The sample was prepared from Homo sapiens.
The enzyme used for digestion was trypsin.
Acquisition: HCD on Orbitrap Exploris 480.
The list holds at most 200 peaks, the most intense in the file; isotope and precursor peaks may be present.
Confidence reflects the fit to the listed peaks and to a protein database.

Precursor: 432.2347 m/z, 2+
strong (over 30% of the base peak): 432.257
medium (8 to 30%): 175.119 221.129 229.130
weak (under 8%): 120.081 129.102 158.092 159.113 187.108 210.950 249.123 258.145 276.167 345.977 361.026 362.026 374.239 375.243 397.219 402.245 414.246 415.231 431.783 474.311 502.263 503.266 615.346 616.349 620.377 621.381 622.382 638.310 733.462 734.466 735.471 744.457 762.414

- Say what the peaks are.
  F immonium: 120.081
y1-NH3: 158.092
y1: 175.119
a2: 221.129
b2: 249.123
y2: 276.167
y4: 502.263
y4 13C: 503.266
y5: 615.346
y5 13C: 616.349
y6: 762.414

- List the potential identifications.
  #1 TFLPETR 99%

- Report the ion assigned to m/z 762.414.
  m/z 762.414, ion y6, the last 6 residues (FLPETR), charge 1+.